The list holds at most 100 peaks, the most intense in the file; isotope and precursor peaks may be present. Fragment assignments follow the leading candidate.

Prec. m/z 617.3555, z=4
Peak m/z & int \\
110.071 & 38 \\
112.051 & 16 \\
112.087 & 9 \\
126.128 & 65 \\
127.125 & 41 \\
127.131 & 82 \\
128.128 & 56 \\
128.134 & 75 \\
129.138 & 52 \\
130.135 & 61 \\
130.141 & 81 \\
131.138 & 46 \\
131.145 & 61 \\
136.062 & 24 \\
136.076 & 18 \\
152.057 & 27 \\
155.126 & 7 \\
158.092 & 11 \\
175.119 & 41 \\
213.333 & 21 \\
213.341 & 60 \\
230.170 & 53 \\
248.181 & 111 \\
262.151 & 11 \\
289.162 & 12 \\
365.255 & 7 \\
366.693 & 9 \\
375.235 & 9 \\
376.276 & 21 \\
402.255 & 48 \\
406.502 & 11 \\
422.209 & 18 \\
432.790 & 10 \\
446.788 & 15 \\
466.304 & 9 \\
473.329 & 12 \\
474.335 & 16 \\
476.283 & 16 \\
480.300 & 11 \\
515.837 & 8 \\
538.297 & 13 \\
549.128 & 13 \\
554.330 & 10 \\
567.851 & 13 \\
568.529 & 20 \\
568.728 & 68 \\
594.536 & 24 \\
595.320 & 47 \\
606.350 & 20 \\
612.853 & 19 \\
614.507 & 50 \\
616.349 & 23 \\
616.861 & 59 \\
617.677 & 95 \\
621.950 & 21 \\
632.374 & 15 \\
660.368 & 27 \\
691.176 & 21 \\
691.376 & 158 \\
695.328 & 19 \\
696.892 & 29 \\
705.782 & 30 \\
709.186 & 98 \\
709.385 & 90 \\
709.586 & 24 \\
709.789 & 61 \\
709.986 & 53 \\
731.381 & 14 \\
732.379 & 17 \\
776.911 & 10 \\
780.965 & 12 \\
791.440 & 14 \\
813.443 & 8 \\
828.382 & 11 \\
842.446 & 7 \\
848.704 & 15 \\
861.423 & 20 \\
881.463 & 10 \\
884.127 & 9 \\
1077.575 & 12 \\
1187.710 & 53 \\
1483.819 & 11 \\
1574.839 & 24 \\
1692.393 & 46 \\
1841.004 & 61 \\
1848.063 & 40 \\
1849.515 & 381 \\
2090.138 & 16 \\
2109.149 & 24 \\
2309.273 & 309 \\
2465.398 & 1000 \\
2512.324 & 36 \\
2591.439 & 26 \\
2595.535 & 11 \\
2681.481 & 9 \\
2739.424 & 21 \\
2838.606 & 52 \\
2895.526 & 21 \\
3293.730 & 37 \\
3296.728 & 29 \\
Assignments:
| m/z | ion |
|---|---|
| 376.28 | y1 +K[TMT6plex] |
| 731.38 | y10++ |
| 1574.84 | y11 +L |
| 365.26 | b3++ +[TMT6plex]-AK[TMT6plex]A |
| 446.79 | b4++ +Y |
| 567.85 | b6++ +LE |
| 632.37 | b7++ +E |
| 696.89 | b8++ +E |
| 776.91 | b9++ +C[Carbamidomethyl] |
| 612.85 | precursor-H2O++++ |
| 112.09 | imm. R-NH3 |
| 136.08 | imm. Y |
| 230.17 | whole tag |
| 126.13 | reporter ion |
| 127.13 | reporter ion |
| 127.13 | reporter ion |
| 128.13 | reporter ion |
| 128.13 | reporter ion |
| 129.14 | reporter ion |
| 130.14 | reporter ion |
| 130.14 | reporter ion |
| 131.14 | reporter ion |
| 131.15 | reporter ion |
Suggested sequence: [TMT6plex]-AK[TMT6plex]AYLEEEC[Carbamidomethyl]PATLRK[TMT6plex]
Assignment confidence: 90%
Modified residues: a TMT 6/10/11-plex tag on the N-terminus, a TMT 6/10/11-plex tag on K2, carbamidomethylation on C9 and a TMT 6/10/11-plex tag on K15
Formula: C101[13C]12H187N24[15N]3O31S
Monoisotopic mass: 2465.3921 Da
Precursor error: +0.3 ppm
Intensity explained: 18%
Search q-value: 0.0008
Source protein: Zinc-alpha-2-glycoprotein (AZGP1, P25311)
Location: 178-192
Taxon: Homo sapiens
Observed mass: 2465.393 Da

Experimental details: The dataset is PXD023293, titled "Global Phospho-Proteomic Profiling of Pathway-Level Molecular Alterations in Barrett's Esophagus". Species: Homo sapiens. Conditions of this sample: material: esophageal biopsy; multiplexed: Barrett's esophagus, paired adjacent normal and non-Barrett's control biopsies. Digestion enzyme: trypsin. Instrument: Q Exactive HF-X. Charge deconvolution was applied to those fragments whose charge was readable.